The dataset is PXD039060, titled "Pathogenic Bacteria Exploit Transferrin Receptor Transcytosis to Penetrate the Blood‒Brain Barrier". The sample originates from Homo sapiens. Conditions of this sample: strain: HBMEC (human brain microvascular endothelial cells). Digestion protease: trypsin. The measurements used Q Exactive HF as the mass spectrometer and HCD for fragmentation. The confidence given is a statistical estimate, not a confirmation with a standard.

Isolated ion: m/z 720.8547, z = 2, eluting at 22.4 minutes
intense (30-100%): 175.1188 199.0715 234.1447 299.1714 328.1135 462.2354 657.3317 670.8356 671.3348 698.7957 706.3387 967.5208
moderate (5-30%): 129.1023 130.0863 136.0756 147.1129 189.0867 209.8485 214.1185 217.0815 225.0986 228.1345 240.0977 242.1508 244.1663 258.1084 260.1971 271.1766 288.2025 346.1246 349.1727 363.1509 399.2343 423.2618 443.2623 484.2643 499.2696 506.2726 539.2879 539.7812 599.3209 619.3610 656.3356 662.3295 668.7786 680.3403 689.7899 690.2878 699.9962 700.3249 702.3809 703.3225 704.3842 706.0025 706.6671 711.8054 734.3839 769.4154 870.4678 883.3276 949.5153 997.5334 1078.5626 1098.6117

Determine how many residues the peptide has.
13 amino acid residues.

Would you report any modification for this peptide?
Nope.

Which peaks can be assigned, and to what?
147.11 y1, 234.14 y2, 349.17 y3, 599.32 y5, 656.34 y6, 769.42 y7, 870.47 y8, 967.52 y9, 484.26 y9^2, 217.08 b2, 346.12 b3, 129.10 y1-H2O, 130.09 y1-NH3, 949.52 y9-H2O, 1078.56 y10-NH3, 539.29 y10-H2O^2, 539.78 y10-NH3^2, 199.07 b2-H2O, 328.11 b3-H2O, 189.09 a2, 506.27 internal-PTLGH

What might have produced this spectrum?
1) DTEQPTLGHLDSK	0.99